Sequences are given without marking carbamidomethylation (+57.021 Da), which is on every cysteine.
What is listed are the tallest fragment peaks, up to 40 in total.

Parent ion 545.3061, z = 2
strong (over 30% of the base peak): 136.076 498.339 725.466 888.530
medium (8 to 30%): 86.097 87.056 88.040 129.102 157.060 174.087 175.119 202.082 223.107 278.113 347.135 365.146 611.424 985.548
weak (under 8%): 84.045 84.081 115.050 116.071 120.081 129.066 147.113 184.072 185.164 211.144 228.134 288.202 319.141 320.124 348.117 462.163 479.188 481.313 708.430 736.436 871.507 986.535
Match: NSYNLPILR (0.99)
Mods: none; Bonds covered: 6 of 8; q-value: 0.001; Precursor neutral mass: 1088.598 Da
Matched peaks:
| m/z | ion |
|---|---|
| 86.097 | imm L/I |
| 87.056 | a1 |
| 136.076 | imm Y |
| 174.087 | a2 |
| 175.119 | y1 |
| 184.072 | b2-18 |
| 202.082 | b2 |
| 211.144 | internal-LP |
| 228.134 | internal-NL |
| 278.113 | internal-YN |
| 288.202 | y2 |
| 347.135 | b3-18 |
| 348.117 | b3-17 |
| 365.146 | b3 |
| 462.163 | b4-17 |
| 479.188 | b4 |
| 481.313 | y4-17 |
| 498.339 | y4 |
| 611.424 | y5 |
| 725.466 | y6 |
| 871.507 | y7-17 |
| 888.530 | y7 |

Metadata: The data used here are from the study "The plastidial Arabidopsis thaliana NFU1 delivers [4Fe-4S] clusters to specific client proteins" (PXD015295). The biological source of the sample is Arabidopsis thaliana. Anti-GFP co-immunoprecipitation from 14-day-old Arabidopsis seedlings; LC-MS/MS on a Q Exactive Plus with HCD fragmentation. Sample conditions: material: seedlings; time: 14 days; extract: anti-GFP co-immunoprecipitate. The digesting enzyme was trypsin. Processing: isotope clusters collapsed and converted to charge 1; other peaks left as measured.